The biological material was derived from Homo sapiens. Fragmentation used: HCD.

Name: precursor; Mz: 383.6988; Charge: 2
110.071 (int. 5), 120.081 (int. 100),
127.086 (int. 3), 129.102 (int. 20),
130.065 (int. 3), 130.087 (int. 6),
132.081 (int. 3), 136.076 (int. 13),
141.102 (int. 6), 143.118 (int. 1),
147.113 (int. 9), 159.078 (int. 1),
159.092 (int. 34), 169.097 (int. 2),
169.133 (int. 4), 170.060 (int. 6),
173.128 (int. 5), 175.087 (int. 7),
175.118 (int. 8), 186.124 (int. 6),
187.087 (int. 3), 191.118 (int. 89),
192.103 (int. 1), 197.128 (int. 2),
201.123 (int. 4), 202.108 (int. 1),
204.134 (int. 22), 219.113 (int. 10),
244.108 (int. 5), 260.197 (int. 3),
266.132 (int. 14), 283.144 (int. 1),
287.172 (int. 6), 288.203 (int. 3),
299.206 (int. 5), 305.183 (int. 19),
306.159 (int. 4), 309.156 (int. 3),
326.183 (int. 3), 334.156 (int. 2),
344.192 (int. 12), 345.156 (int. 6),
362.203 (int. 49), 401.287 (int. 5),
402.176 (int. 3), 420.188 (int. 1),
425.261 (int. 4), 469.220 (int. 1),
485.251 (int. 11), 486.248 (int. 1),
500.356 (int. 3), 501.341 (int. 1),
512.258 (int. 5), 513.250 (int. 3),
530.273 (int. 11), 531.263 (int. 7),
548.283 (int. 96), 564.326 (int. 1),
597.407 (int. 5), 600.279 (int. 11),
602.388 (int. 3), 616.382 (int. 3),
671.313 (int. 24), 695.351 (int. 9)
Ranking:
#1 AFWGTGK (99%)
Modified residues: none
Molecular formula: C37H51N9O9
Calculated monoisotopic mass: 765.3810 Da
Precursor error: +2.7 ppm
Explained intensity: 74%
Cleavages seen: 6 of 6
Taxon: Homo sapiens
Assignments:
110.071 (int. 5) (none), 120.081 (int. 100) (imm. F),
127.086 (int. 3) (none), 129.102 (int. 20) (y1-H2O),
130.065 (int. 3) (none), 130.087 (int. 6) (y1-NH3),
132.081 (int. 3) (none), 136.076 (int. 13) (none),
141.102 (int. 6) (none), 143.118 (int. 1) (none),
147.113 (int. 9) (y1), 159.078 (int. 1) (none),
159.092 (int. 34) (imm. W), 169.097 (int. 2) (none),
169.133 (int. 4) (none), 170.060 (int. 6) (none),
173.128 (int. 5) (none), 175.087 (int. 7) (none),
175.118 (int. 8) (none), 186.124 (int. 6) (y2-H2O),
187.087 (int. 3) (none), 191.118 (int. 89) (a2),
192.103 (int. 1) (none), 197.128 (int. 2) (none),
201.123 (int. 4) (none), 202.108 (int. 1) (none),
204.134 (int. 22) (y2), 219.113 (int. 10) (b2),
244.108 (int. 5) (internal-WG), 260.197 (int. 3) (none),
266.132 (int. 14) (y5-NH3++), 283.144 (int. 1) (none),
287.172 (int. 6) (y3-H2O), 288.203 (int. 3) (none),
299.206 (int. 5) (none), 305.183 (int. 19) (y3),
306.159 (int. 4) (internal-FW-CO), 309.156 (int. 3) (none),
326.183 (int. 3) (none), 334.156 (int. 2) (internal-FW),
344.192 (int. 12) (y4-H2O), 345.156 (int. 6) (internal-WGT),
362.203 (int. 49) (y4), 401.287 (int. 5) (none),
402.176 (int. 3) (internal-WGTG), 420.188 (int. 1) (none),
425.261 (int. 4) (none), 469.220 (int. 1) (none),
485.251 (int. 11) (none), 486.248 (int. 1) (none),
500.356 (int. 3) (none), 501.341 (int. 1) (none),
512.258 (int. 5) (none), 513.250 (int. 3) (none),
530.273 (int. 11) (y5-H2O), 531.263 (int. 7) (none),
548.283 (int. 96) (y5), 564.326 (int. 1) (none),
597.407 (int. 5) (none), 600.279 (int. 11) (none),
602.388 (int. 3) (none), 616.382 (int. 3) (none),
671.313 (int. 24) (none), 695.351 (int. 9) (y6)